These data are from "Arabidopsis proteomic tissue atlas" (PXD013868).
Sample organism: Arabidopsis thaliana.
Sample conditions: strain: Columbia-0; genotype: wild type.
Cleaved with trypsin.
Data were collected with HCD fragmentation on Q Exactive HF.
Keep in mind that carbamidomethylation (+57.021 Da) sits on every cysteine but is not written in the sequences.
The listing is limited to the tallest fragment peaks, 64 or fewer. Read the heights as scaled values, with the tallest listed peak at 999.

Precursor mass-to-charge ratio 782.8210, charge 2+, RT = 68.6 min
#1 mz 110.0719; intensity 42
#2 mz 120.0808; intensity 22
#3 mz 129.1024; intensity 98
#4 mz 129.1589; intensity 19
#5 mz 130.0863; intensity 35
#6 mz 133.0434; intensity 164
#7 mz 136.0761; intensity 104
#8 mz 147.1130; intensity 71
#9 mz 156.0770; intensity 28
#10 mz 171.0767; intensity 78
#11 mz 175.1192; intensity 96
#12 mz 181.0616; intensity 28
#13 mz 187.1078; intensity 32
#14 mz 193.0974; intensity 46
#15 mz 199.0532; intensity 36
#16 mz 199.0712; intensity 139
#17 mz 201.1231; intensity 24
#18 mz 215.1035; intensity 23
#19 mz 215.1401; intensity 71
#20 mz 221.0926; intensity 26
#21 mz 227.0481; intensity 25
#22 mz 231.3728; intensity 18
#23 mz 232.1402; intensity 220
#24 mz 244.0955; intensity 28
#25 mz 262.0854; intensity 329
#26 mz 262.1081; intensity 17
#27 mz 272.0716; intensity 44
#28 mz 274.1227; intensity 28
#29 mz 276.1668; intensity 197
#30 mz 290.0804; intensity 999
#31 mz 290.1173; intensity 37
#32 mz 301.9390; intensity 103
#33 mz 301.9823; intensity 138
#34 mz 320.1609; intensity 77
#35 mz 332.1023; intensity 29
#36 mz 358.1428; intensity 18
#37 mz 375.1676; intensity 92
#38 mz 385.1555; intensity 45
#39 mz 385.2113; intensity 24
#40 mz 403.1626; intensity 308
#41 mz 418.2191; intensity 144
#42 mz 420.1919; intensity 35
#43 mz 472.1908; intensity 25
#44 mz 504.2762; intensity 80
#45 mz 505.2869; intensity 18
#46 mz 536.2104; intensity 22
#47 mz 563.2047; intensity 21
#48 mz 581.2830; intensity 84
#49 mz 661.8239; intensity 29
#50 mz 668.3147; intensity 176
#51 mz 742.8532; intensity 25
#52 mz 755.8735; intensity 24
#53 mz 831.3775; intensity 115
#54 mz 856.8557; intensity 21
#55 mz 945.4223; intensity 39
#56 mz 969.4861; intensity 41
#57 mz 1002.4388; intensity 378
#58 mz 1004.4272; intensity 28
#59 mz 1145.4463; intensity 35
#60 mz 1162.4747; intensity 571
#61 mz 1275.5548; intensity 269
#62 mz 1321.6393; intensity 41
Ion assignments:
175.1192  y1 +R
232.1402  y2 +G
418.2191  y3 +W
581.2830  y4 +Y
668.3147  y5 +S
831.3775  y6 +Y
945.4223  y7 +N
1002.4388  y8 +G
1162.4747  y9 +C
1275.5548  y10 +I
290.0804  b2 +CE
403.1626  b3 +I
1145.4463  y9-NH3
272.0716  b2-H2O
385.1555  b3-H2O
133.0434  a1
262.0854  a2
375.1676  a3
274.1227  int. IC
332.1023  int. CGN
136.0761  imm Y
Rank 1: CEICGNYSYWGR [confident]
Monoisotopic mass: 1563.6235 Da
Precursor mass error: +2.5 ppm
Bond coverage: 10 of 11
Precursor neutral mass: 1563.627 Da
Stretches of unproven order: C1-E2